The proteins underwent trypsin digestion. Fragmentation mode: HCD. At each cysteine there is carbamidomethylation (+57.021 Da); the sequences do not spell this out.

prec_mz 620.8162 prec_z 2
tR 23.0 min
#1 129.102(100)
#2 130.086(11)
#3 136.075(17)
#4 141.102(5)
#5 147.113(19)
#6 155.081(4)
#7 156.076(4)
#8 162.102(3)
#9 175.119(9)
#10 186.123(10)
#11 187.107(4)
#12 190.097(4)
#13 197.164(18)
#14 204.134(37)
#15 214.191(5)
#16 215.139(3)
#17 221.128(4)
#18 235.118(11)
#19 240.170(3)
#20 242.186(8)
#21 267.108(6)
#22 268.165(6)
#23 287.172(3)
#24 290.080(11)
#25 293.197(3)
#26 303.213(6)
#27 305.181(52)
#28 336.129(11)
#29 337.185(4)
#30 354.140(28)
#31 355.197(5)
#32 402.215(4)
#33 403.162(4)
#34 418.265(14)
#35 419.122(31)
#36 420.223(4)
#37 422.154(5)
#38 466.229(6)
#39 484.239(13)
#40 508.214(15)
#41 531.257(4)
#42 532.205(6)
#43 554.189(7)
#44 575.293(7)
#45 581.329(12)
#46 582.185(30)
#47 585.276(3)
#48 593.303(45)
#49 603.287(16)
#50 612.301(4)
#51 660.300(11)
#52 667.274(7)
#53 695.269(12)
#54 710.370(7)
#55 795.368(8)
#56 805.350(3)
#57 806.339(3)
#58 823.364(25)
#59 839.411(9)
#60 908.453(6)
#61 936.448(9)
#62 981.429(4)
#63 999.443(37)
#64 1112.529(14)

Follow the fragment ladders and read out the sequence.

The neutral mass of the precursor (m/z 620.8162, 2+) is 1239.618 Da.

With water plus a proton (19.018) as the starting point, the y ladder from the C-terminus reads:
y1 147.113: +128.095 = K
y2 204.134: +57.021 = G
y3 305.181: +101.047 = T
y4 418.265: +113.084 = L/I
y5 581.329: +163.064 = Y
y6 710.370: +129.041 = E
y7 839.411: +129.041 = E
y8 999.443: +160.032 = C(+57.02)
y9 1112.529: +113.086 = L/I
Gap between the last y ion and the whole peptide (MH+): 128.10 = K

b ladder (N-terminus first), start = proton (1.007):
b2 242.186: +241.179 = a gap, perhaps K + L/I
b3 402.215: +160.029 = C(+57.02)
b4 531.257: +129.042 = E
b5 660.300: +129.043 = E
b6 823.364: +163.064 = Y
b7 936.448: +113.084 = L/I
Step from the final b ion to the whole peptide (MH+ - H2O): 286.17 = residues not identified by this step

The matching peptide is KICEEYITGK; 1239.617 Da is its calculated mass. The masses do not tell L from I, so that choice is not read from the ladders.

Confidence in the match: 0.99
Assignments: 129.102 = y1-H2O | 130.086 = y1-NH3 | 136.075 = imm(Y) | 147.113 = y1 | 186.123 = y2-H2O | 187.107 = y2-NH3 | 204.134 = y2 | 214.191 = a2 | 242.186 = b2 | 287.172 = y3-H2O | 305.181 = y3 | 402.215 = b3 | 403.162 = int ICE | 418.265 = y4 | 419.122 = int CEE | 422.154 = int EEY | 531.257 = b4 | 532.205 = int ICEE | 581.329 = y5 | 582.185 = int CEEY | 612.301 = parent-NH3²⁺ | 660.300 = b5 | 710.370 = y6 | 795.368 = a6 | 805.350 = b6-H2O | 806.339 = b6-NH3 | 823.364 = b6 | 839.411 = y7 | 908.453 = a7 | 936.448 = b7 | 981.429 = y8-H2O | 999.443 = y8 | 1112.529 = y9